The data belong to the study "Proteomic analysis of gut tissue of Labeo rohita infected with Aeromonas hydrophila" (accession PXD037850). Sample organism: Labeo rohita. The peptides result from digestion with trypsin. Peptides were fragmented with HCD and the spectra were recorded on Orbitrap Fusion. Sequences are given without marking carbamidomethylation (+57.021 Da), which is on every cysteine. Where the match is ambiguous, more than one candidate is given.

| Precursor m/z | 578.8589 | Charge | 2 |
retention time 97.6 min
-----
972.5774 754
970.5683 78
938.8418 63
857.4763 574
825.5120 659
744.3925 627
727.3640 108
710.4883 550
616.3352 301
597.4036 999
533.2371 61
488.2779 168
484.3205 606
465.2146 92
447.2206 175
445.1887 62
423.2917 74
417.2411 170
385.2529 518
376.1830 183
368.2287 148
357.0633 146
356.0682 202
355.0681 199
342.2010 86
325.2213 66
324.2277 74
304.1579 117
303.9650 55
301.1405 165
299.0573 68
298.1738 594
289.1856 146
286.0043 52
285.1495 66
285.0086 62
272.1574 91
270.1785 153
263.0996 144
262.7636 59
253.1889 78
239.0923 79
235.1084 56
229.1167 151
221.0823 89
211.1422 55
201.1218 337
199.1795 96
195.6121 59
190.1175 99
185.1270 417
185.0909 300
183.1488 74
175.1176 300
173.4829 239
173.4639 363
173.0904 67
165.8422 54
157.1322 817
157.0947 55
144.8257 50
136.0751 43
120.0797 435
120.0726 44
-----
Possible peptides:
#1 ALFDLLVPLR (confidence 0.99)
PTMs: none
Chemical formula: C56H93N13O13
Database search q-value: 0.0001
Precursor neutral mass: 1155.703 Da
Residues whose order the peaks leave open: A1-L2, P8-L9
Fragment annotation:
120.0797,immonium F
157.1322,a2
175.1176,y1
183.1488,internal PL-CO
185.1270,b2
201.1218,internal DL-CO
211.1422,internal PL
229.1167,internal DL
263.0996,internal FD
342.2010,internal DLL
368.2287,y3-NH3
376.1830,internal LFD
385.2529,y3
423.2917,internal LLVP
447.2206,b4
484.3205,y4
597.4036,y5
710.4883,y6
825.5120,y7
972.5774,y8